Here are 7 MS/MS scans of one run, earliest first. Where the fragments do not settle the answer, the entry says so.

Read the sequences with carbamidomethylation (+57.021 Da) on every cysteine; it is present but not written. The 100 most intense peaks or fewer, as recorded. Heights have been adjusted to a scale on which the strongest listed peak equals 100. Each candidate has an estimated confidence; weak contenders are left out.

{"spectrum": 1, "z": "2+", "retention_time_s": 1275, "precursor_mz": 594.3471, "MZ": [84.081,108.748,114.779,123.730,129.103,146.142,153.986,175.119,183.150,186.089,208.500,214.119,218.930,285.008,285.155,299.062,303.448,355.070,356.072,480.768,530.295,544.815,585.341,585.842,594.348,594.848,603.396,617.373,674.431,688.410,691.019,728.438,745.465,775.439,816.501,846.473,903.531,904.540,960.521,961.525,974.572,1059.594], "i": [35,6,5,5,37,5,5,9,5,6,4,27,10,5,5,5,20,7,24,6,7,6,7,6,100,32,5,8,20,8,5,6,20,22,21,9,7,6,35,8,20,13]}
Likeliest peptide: VNASAAAATKRK 75%; else KVNASAAAATKR 15%
The evidence is split between these peptides.
Ions assigned, assuming the first: 594.348: prec^2+, 129.103: y1-H2O, 84.081: K-NH3 immonium, 594.848: prec^2+ isotope, 214.119: b2, 816.501: y8, 974.572: y10, 674.431: y6, 745.465: y7, 585.341: prec-H2O^2+, 903.531: y9, 728.438: y7-NH3, 544.815: y11^2+, 585.842: prec-H2O^2+ isotope, 904.540: y9 isotope, 285.155: b3, 603.396: y5

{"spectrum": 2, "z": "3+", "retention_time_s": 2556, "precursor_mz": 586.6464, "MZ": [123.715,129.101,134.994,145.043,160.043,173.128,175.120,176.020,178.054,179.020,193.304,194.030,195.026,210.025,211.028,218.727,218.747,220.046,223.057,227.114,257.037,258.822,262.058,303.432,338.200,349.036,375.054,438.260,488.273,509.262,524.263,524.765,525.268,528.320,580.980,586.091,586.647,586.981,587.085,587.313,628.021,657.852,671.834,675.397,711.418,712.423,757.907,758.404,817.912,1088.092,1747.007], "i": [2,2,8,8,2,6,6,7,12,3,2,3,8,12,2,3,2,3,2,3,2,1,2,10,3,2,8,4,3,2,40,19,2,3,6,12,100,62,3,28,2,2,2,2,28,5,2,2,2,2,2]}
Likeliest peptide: SRTVSASSRDPPTLQR 90%
Modified residues: none; Precursor error: -0.4 ppm; Bond coverage: 5 of 15; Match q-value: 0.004; Protein match: HECT-type E3 ubiquitin transferase (Dvir\GJ11179, B4MC97); Taxon: Drosophila virilis
Ions assigned: 586.647: prec^3+, 586.981: prec^3+ isotope, 524.263: b10^2+, 711.418: y6, 587.313: prec^3+ 2nd isotope, 524.765: b10^2+ isotope, 580.980: prec-NH3^3+, 175.120: y1, 712.423: y6 isotope, 227.114: b2-NH3, 758.404: y14^2+ isotope, 757.907: y14^2+, 671.834: b13^2+, 525.268: b10^2+ 2nd isotope, 657.852: y12^2+

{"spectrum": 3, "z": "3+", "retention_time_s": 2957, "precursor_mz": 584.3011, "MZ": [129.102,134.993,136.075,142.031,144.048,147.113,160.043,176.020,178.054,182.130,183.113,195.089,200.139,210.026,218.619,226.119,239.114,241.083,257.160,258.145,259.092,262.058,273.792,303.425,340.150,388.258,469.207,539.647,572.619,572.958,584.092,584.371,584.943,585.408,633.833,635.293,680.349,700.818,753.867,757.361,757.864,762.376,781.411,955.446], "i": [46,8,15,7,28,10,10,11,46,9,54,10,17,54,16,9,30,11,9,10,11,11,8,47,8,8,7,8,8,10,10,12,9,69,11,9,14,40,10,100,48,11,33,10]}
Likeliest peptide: QVEEIDKQTEYLQK 90%
Modified residues: none; Precursor error: +1.7 ppm; Bond coverage: 5 of 13; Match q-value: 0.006; Protein match: Spectrin beta chain (Dvir\GJ15641, A0A0Q9WDA0); Taxon: Drosophila virilis
Ions assigned: 129.102: y1-H2O, 781.411: y6, 200.139: a2, 136.075: Y immonium, 680.349: y5, 762.376: y12^2+, 147.113: y1, 258.145: y2-NH3, 753.867: y12-NH3^2+, 257.160: y2-H2O, 340.150: b3-NH3, 388.258: y3

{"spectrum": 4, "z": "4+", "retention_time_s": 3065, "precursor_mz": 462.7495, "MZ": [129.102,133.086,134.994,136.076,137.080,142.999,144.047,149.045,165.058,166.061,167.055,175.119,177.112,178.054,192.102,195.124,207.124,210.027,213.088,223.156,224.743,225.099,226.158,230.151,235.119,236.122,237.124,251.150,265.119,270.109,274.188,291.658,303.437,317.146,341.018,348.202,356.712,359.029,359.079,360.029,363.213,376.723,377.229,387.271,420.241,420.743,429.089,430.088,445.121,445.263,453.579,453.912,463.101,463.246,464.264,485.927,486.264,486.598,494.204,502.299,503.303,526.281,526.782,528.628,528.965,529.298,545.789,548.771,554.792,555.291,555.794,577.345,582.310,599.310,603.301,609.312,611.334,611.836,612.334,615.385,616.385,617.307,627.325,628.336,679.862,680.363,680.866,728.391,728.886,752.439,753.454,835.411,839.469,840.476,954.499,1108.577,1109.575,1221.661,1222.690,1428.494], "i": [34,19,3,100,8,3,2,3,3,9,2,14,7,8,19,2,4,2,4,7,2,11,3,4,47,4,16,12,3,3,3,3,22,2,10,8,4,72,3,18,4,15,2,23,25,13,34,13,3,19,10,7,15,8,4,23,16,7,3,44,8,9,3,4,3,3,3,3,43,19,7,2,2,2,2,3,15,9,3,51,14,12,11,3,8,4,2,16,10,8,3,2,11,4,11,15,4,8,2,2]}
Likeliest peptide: YTKPHIGPDSHLDLVR 99%
Modified residues: none; Precursor error: -0.0 ppm; Bond coverage: 14 of 15; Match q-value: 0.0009; Protein match: Exosome complex component 10 homolog (Dvir\GJ23053, B4M173); Taxon: Drosophila virilis
Ions assigned: 136.076: Y immonium, 615.385: y5, 235.119: int. PH, 502.299: y4, 554.792: y10^2+, 420.241: y7^2+, 485.927: y13^3+, 387.271: y3, 555.291: y10^2+ isotope, 728.391: y13^2+, 237.124: a2, 486.264: y13^3+ isotope, 376.723: y6^2+, 1108.577: y10, 611.334: y11^2+, 616.385: y5 isotope, 175.119: y1, 420.743: y7^2+ isotope, 251.150: int. HI, 617.307: b11^2+, 954.499: y8, 839.469: y7, 627.325: b5, 225.099: int. SH, 728.886: y13^2+ isotope, 453.579: y12^3+, 526.281: y9^2+, 611.836: y11^2+ isotope, 348.202: int. PHI, 503.303: y4 isotope, 752.439: y6, 1221.661: y11, 137.080: Y immonium isotope, 679.862: y12^2+, 453.912: y12^3+ isotope, 486.598: y13^3+ 2nd isotope, 223.156: int. HI-CO, 555.794: y10^2+ 2nd isotope, 680.363: y12^2+ isotope, 840.476: y7 isotope, 207.124: int. PH-CO, 464.264: int. TKPH, 1109.575: y10 isotope, 363.213: int. KPH, 213.088: int. PD, 236.122: int. PH isotope, 230.151: int. TK, 528.628: y14^3+, 526.782: y9^2+ isotope, 545.789: y10-H2O^2+, 612.334: y11^2+ 2nd isotope, 548.771: b10^2+, 270.109: int. GPD, 265.119: b2, 528.965: y14^3+ isotope, 274.188: y2, 609.312: b5-H2O, 226.158: int. KP, 529.298: y14^3+ 2nd isotope, 680.866: y12^2+ 2nd isotope

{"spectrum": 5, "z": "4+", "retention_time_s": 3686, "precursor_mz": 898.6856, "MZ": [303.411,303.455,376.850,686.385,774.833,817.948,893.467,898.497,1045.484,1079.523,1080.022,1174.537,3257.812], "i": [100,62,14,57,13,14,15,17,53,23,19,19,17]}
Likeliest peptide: VQQEATRPVKAYEGLDNEELFEDEDPLETAR 60%; else other 40%
Ions assigned: 686.385: y6, 1045.484: y9, 1079.523: b19^2+, 1080.022: b19^2+ isotope, 1174.537: y10, 893.467: b16^2+

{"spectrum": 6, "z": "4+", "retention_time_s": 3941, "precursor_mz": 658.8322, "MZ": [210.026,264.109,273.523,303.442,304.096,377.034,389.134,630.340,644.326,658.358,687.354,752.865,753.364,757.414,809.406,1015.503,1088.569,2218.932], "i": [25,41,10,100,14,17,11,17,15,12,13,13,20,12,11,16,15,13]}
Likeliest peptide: IKSEADLEEIMDGLQEQALEDKK 90%
Modified residues: none; Precursor error: +1.8 ppm; Bond coverage: 6 of 22; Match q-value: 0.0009; Protein match: SANT domain-containing protein (Dvir\GJ16605, A0A0Q9W733); Taxon: Drosophila virilis
Ions assigned: 753.364: y13^2+ isotope, 1015.503: b9, 644.326: b6, 1088.569: y9, 304.096: int. MDG, 687.354: y12^2+, 752.865: y13^2+, 757.414: b7, 809.406: y14^2+

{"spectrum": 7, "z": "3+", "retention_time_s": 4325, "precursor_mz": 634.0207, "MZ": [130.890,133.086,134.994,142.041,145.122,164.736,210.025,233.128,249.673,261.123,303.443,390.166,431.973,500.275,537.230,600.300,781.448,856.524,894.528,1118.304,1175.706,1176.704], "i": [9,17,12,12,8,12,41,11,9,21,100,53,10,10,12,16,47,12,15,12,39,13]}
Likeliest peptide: KLEEPIALAPIPYEFVA 90%
Modified residues: none; Precursor error: +0.5 ppm; Bond coverage: 4 of 16; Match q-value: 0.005; Protein match: Large ribosomal subunit protein eL21 (Dvir\GJ15013, B4LQQ0); Taxon: Drosophila virilis
Ions assigned: 390.166: int. PYE, 781.448: b7, 1175.706: b11, 600.300: int. PIPYE, 894.528: b8, 1176.704: b11 isotope, 500.275: b4

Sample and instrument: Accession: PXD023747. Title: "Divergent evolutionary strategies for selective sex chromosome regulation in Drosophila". Biological source: Drosophila virilis. Experimental condition: treatment: FLAG-only control pull-down; extract: anti-FLAG affinity purification, on-bead tryptic digest. Proteins were cut into peptides with trypsin. Run on Q Exactive HF, fragmented with HCD.